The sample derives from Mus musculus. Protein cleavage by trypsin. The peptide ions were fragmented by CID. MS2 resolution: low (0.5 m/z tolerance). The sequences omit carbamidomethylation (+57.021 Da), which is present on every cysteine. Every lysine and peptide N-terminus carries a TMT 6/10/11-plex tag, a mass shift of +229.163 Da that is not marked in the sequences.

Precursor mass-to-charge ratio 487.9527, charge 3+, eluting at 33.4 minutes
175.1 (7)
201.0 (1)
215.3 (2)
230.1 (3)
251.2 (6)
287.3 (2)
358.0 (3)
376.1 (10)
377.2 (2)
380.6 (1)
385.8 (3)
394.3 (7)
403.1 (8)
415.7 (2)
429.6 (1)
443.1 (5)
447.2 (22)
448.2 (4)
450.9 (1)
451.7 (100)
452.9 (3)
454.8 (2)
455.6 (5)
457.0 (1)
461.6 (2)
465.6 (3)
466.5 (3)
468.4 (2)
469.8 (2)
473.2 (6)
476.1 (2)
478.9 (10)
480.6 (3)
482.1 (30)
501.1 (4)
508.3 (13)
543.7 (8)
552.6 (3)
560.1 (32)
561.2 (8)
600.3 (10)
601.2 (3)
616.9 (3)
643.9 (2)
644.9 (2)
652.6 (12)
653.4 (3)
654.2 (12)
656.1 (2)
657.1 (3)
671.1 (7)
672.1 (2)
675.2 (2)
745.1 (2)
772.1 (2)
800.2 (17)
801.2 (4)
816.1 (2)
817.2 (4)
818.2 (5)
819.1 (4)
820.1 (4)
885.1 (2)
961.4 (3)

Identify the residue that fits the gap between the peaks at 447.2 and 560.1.
Gap of 112.9 observed, consistent with residue mass 113.1 for leucine or isoleucine (L/I).

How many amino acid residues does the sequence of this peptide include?
9 amino acid residues.

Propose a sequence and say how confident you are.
{"RDTANDLAK": "98%"}

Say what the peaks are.
451.7 b6++; 560.1 y3+; 482.1 p-H2O+++; 447.2 y2+; 508.3 b7++; 376.1 y1+; 543.7 b8++; 561.2 y3+ 13C; 394.3 b5++; 473.2 a2+; 501.1 b2+; 448.2 y2+ 13C; 961.4 y7+; 377.2 y1+ 13C

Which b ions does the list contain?
b2, b5, b6, b7 and b8.

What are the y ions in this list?
y1, y2, y3 and y7.

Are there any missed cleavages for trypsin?
Total missed: 1 (after R1).

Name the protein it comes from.
BTB/POZ domain-containing protein KCTD16 (Kctd16, Q5DTY9), residues 59 to 67.